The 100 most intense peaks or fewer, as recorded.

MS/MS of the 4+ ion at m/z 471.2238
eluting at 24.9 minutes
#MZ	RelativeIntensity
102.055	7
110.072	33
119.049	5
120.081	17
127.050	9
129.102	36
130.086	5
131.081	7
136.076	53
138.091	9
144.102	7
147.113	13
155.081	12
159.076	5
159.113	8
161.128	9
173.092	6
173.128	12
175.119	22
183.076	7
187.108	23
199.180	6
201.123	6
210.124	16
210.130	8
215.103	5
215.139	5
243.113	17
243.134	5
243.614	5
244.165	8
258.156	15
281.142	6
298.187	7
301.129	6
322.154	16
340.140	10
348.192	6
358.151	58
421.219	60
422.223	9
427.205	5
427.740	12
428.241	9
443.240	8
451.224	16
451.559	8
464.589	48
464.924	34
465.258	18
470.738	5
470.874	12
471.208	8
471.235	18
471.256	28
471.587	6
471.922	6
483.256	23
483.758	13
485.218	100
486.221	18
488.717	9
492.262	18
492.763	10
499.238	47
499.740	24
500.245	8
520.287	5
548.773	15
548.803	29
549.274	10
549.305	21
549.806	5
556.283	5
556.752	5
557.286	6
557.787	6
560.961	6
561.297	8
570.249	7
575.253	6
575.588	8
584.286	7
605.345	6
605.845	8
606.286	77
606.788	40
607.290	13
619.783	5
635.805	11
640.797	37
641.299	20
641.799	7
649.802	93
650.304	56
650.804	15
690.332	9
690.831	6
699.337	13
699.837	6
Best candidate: VDREERPDVDSVYM[Oxidation]R
Confidence: almost certain, 99%
Formula: C77H124N24O29S
Monoisotopic mass: 1880.8687 Da
Error: -1.4 ppm
Backbone bonds with an ion: 8 of 14
Source protein: Uncharacterized protein YyaL (yyaL, P37512)
Taxon: Bacillus subtilis
Precursor neutral mass: 1880.866 Da
Ion assignments: imm(E) at 102.055, imm(Y) at 136.076, y1 at 175.119, a2 at 187.108, b2 at 215.103, y3²⁺ at 243.113, y3²⁺ M+1 at 243.614, y2-CH4SO at 258.156, y2 at 322.154, y3-CH4SO at 421.219, y3-CH4SO M+1 at 422.223, y3 at 485.218, y3 M+1 at 486.221, b8²⁺ at 499.238, b8²⁺ M+1 at 499.740, b8²⁺ M+2 at 500.245, y4-CH4SO at 520.287, b9²⁺ at 548.773, b9²⁺ M+1 at 549.274, y4 at 584.286, b10²⁺ at 606.286, b10²⁺ M+1 at 606.788, b10²⁺ M+2 at 607.290, b11-H2O²⁺ at 640.797, b11-H2O²⁺ M+1 at 641.299, b11-H2O²⁺ M+2 at 641.799, b11²⁺ at 649.802, b11²⁺ M+1 at 650.304, b11²⁺ M+2 at 650.804, b12-H2O²⁺ at 690.332, b12-H2O²⁺ M+1 at 690.831, b12²⁺ at 699.337, b12²⁺ M+1 at 699.837

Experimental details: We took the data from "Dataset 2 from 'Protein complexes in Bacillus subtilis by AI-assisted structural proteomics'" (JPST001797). organism=Bacillus subtilis subsp. subtilis str. 168. Whole-cell crosslinking mass spectrometry maps protein-protein interactions in Bacillus subtilis. Cells were crosslinked in suspension with the cleavable crosslinker DSSO, lysed, and this dataset covers the cell debris (insoluble) proteome, digested, enriched and fractionated by strong cation exchange and peptide size exclusion chromatography. Interactions were used to validate AlphaFold-Multimer structural models. Sample details: strain: 168; material: cell debris (insoluble fraction); treatment: in-cell crosslinking with DSSO; fraction: SCX 14. Protease: trypsin. Measurements were performed with Q Exactive HF as the instrument.